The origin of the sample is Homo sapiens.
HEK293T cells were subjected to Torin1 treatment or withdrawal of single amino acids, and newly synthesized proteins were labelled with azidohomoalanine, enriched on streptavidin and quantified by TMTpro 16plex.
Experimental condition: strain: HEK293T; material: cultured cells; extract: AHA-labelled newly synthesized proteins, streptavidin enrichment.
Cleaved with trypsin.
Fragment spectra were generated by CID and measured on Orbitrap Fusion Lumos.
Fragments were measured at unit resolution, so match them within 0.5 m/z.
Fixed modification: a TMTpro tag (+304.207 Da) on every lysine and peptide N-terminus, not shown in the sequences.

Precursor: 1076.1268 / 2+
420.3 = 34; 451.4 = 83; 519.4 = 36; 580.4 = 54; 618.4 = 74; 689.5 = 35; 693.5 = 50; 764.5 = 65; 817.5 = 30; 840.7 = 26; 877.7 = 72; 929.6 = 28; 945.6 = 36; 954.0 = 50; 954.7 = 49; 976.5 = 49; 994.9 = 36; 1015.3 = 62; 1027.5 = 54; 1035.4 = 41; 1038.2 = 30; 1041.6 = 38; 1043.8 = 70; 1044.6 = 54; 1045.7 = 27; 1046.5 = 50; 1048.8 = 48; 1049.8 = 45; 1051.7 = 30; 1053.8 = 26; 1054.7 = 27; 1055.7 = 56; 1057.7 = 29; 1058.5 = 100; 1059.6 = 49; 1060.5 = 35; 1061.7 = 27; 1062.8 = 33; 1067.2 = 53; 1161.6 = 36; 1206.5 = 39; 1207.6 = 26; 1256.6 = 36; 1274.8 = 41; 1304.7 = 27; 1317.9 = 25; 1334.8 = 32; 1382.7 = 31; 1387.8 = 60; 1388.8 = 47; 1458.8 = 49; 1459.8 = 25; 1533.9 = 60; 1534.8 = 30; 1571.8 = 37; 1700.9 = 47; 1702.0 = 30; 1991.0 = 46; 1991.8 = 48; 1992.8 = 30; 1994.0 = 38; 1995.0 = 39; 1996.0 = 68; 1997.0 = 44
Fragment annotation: 451.4 y1, 580.4 y2, 693.5 y3, 764.5 y4, 877.7 y5, 1334.8 y9, 1533.9 y11, 420.3 b1, 519.4 b2, 618.4 b3, 689.5 b4, 817.5 b5, 945.6 b6, 1161.6 b8, 1274.8 b9, 1387.8 b10, 1458.8 b11, 1571.8 b12, 1700.9 b13, 1317.9 y9-NH3, 1057.7 b7-NH3, 1067.2 precursor-H2O++, 1388.8 b10 isotope, 1459.8 b11 isotope, 1534.8 y11 isotope, 1702.0 b13 isotope
Best hit: DVVAQQESILALEK
Estimated confidence: 99%
Not ruled out: none found
Modified residues: only the fixed ones; Molecular formula: C83[13C]14H165N19[15N]4O30; Bonds covered: 12 of 13; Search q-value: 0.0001; Protein match: Transcription initiation factor TFIID subunit 2 (TAF2, Q6P1X5); Residues: 658-671; Order not shown by the fragments: E7-S8